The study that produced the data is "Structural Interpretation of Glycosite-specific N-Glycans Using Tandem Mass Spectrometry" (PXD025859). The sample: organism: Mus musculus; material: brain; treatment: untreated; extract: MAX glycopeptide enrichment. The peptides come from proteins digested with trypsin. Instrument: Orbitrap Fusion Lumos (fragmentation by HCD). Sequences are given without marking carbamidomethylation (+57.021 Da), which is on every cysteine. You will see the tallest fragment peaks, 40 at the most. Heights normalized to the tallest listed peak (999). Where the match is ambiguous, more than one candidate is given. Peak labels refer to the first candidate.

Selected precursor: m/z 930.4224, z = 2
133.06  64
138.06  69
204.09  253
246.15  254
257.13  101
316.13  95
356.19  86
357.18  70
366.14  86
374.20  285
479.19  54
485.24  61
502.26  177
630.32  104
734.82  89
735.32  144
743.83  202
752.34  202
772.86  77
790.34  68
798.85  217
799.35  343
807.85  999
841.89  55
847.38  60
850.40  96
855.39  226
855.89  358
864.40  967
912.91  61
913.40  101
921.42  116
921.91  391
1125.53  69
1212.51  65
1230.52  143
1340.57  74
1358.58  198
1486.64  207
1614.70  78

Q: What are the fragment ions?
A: 807.85 is b12²⁺ | 864.40 is b13²⁺ | 921.91 is parent-NH3²⁺ | 855.89 is b13-NH3²⁺ | 799.35 is b12-NH3²⁺ | 374.20 is y3 | 246.15 is y2 | 855.39 is b13-H2O²⁺ | 798.85 is b12-H2O²⁺ | 1486.64 is b11 | 743.83 is b11²⁺ | 1358.58 is b10 | 502.26 is y4 | 735.32 is b5 | 1230.52 is b9 | 921.42 is parent-H2O²⁺ | 630.32 is y5 | 257.13 is int QQ | 316.13 is b2 | 734.82 is b11-H2O²⁺ | 356.19 is y3-H2O | 1614.70 is b12 | 772.86 is y12²⁺ | 1340.57 is b10-H2O | 357.18 is y3-NH3 | 1125.53 is y9 | 1212.51 is b9-H2O | 133.06 is y1 | 485.24 is y4-NH3 | 479.19 is b3

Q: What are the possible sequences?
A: EWYQQTHEQQQQLN (confidence 0.99)

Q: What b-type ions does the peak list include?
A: b2, b3, b5, b9, b10, b11, b12 and b13.